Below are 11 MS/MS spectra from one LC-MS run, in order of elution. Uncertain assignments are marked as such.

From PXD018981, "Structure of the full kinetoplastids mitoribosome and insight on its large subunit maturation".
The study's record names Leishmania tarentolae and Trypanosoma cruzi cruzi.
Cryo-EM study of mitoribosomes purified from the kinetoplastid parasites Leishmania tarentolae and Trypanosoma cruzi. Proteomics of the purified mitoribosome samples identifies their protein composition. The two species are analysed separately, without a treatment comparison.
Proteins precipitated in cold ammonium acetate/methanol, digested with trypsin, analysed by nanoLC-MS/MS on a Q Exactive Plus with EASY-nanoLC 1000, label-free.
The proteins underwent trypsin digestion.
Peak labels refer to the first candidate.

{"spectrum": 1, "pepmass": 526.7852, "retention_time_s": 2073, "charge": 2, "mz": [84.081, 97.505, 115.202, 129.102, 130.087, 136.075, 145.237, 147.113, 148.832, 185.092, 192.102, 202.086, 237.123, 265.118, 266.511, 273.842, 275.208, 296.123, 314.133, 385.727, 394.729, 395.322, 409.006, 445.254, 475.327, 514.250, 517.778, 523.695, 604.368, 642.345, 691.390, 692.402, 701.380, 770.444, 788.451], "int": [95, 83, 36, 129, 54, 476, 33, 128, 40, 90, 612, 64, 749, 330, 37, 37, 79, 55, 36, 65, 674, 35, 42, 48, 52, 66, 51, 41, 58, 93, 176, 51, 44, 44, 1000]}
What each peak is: no ion series assigned
Peptide matches: unassigned

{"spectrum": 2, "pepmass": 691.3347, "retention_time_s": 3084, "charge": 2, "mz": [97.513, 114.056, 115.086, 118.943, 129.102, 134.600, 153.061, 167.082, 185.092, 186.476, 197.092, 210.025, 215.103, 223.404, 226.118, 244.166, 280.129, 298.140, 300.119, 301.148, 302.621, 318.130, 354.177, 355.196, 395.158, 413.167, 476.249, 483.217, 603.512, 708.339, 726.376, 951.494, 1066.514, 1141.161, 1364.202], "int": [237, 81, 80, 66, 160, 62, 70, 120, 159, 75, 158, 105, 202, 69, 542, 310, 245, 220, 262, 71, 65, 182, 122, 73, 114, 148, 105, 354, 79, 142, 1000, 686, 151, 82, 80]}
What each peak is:
b1	114.06
y1-H2O	129.10
b2-H2O	197.09
b2	215.10
int PQ	226.12
y2	244.17
b3-H2O	298.14
int TTD-H2O	300.12
int TTD	318.13
int QPQ	354.18
y3-H2O	355.20
b4-H2O	413.17
y8++	476.25
int PQQE	483.22
y6	726.38
y8	951.49
y9	1066.51
Peptide matches:
* [Acetyl]-ATTDPQPQQEPK (99%)
PTMs: acetylation on the N-terminus | Calculated monoisotopic mass: 1380.6521 Da | Bond coverage: 6 of 11

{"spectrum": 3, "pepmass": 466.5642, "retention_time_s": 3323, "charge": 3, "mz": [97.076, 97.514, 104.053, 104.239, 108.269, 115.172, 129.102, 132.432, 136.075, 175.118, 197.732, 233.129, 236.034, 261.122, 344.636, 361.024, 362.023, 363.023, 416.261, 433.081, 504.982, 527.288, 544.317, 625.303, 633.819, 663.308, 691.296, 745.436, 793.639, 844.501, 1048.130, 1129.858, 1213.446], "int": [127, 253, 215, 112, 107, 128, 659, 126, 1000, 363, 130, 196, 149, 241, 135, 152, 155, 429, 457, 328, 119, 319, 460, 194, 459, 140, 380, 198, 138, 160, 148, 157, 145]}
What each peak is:
imm(M)	104.05
imm(Y)	136.08
y1	175.12
y3	416.26
y4-NH3	527.29
y4	544.32
y11-NH3++	625.30
y11++	633.82
a7	663.31
b7	691.30
Peptide matches:
* MMRAGSGYQQLR (90%)
PTMs: none | Calculated monoisotopic mass: 1396.6704 Da | Bond coverage: 5 of 11

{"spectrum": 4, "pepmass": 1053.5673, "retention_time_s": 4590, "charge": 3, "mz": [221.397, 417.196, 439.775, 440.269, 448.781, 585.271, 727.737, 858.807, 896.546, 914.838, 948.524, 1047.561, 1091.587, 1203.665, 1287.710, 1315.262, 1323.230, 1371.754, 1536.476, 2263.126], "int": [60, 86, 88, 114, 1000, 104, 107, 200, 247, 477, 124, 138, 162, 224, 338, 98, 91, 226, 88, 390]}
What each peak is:
b4	417.20
y7-NH3++	440.27
y7++	448.78
y7	896.55
y27+++	948.52
prec-H2O+++	1047.56
y22++	1203.67
y24++	1287.71
y25++	1323.23
y26++	1371.75
Peptide matches:
* SVETPAPAPKPPQVVTTTTTGSDPRVRNVR (60%)

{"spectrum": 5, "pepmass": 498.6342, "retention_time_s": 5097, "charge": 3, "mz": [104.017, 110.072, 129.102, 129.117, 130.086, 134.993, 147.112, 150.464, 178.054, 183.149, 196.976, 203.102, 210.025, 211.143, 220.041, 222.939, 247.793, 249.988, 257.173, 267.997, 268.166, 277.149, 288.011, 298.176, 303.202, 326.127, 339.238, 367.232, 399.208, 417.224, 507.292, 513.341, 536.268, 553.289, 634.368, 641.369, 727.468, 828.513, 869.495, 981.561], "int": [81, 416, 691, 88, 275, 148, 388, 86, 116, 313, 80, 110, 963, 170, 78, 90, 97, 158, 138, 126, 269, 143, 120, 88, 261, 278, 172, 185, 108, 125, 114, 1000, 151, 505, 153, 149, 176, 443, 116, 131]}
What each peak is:
imm(H)	110.07
y1-H2O	129.10
y1-NH3	130.09
y1	147.11
int TT	203.10
b2-NH3	211.14
y5++	257.17
b3-NH3	268.17
b5++	277.15
y3	303.20
int GMH	326.13
int PIGV	367.23
b4-NH3	399.21
y5	513.34
b5-NH3	536.27
b5	553.29
y7	727.47
y8	828.51
b9	981.56
Peptide matches:
* KVGMHITTIPIGVK (90%)
PTMs: none | Calculated monoisotopic mass: 1492.8800 Da | Bond coverage: 6 of 13

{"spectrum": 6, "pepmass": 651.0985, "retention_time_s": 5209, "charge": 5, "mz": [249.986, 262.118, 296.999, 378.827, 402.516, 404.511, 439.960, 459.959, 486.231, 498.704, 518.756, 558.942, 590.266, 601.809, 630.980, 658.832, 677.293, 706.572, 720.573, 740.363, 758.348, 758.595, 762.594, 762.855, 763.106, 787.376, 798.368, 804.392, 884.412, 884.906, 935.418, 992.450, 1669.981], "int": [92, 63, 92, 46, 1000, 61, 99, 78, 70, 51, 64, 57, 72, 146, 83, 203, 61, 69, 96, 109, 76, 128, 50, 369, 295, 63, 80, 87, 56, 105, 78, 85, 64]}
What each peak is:
b3	262.12
y8-NH3++	486.23
y10++	601.81
y11++	658.83
y12++	740.36
y13++	804.39
y14++	884.41
y14++ M+1	884.91
y16++	992.45
Peptide matches:
* GFGLGPHGHSPSHDTC[Carbamidomethyl]QYNTLNAEEDRVR (90%)
PTMs: carbamidomethylation on C16 | Calculated monoisotopic mass: 3250.4599 Da | Bond coverage: 7 of 28

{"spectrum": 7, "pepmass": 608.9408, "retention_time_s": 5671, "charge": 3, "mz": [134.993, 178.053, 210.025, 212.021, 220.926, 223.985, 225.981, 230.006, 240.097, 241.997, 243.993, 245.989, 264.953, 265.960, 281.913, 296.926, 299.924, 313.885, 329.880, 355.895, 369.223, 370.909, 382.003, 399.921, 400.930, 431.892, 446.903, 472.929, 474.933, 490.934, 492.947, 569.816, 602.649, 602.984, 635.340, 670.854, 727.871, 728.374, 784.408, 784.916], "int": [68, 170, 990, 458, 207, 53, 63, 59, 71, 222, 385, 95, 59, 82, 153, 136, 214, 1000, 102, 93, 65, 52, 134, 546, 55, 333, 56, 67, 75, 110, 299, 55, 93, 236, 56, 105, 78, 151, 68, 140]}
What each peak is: no ion series assigned
Peptide matches: not identified

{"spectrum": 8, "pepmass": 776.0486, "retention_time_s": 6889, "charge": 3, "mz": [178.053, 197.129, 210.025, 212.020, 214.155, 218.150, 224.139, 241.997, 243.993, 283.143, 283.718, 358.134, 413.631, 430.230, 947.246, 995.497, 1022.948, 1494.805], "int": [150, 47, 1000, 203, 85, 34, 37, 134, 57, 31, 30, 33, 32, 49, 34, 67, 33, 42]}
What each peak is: no ion series assigned
Peptide matches: no reliable match

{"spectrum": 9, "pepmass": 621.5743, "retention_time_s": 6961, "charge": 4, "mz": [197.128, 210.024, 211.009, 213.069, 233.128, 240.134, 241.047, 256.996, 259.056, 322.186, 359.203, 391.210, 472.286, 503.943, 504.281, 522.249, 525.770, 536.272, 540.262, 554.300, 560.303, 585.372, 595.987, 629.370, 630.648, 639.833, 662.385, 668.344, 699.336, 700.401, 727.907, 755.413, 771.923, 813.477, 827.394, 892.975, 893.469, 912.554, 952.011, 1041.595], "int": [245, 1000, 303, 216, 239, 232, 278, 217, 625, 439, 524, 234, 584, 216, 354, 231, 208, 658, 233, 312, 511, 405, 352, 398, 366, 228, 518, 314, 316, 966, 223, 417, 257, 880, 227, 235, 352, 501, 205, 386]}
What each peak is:
a2	197.13
b13+++	503.94
b13+++ M+1	504.28
y4	536.27
b11++	629.37
y5	699.34
b13++	755.41
y6	827.39
b15++	892.98
b15++ M+1	893.47
Peptide matches:
* [Gln->pyro-Glu]-QIEKLPRPQALHDFQYPYEK (90%)
PTMs: cyclisation to pyroglutamate on the N-terminus | Calculated monoisotopic mass: 2482.2645 Da | Bond coverage: 5 of 19

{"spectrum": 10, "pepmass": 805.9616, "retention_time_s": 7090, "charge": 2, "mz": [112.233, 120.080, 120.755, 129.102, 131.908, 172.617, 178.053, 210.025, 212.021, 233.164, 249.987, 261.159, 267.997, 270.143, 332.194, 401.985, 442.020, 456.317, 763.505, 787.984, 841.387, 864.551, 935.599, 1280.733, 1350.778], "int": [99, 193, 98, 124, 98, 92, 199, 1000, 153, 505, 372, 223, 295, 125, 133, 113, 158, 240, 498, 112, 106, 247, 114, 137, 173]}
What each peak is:
imm(F)	120.08
y1-H2O	129.10
a2	233.16
b2	261.16
int ATP	270.14
b3	332.19
y4	456.32
y7	763.51
y8	864.55
y9	935.60
Peptide matches:
* FIADGATATPPLPLVK (90%)
PTMs: none | Calculated monoisotopic mass: 1609.9079 Da | Bond coverage: 6 of 15

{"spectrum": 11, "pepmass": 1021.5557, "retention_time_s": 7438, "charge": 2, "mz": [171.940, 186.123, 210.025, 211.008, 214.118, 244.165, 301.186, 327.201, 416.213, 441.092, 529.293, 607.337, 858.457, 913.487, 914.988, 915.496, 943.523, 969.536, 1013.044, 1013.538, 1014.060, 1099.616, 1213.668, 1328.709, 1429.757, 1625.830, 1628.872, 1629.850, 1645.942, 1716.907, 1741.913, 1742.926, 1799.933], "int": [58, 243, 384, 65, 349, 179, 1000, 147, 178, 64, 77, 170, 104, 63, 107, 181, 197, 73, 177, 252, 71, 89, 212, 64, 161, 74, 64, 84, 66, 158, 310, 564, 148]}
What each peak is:
a2	186.12
b2	214.12
y2	244.17
y3	301.19
b3	327.20
y4	416.21
y5	529.29
y11++	607.34
y16++	858.46
y17++	914.99
y17++ M+1	915.50
y9	943.52
prec-NH3++	1013.04
prec-NH3++ M+1	1013.54
y10	1099.62
y11	1213.67
y15	1628.87
b16	1741.91
b16 M+1	1742.93
Peptide matches:
* NVLSSLTNNRPGFIIDGPK (99%)
PTMs: none | Calculated monoisotopic mass: 2041.0956 Da | Bond coverage: 10 of 18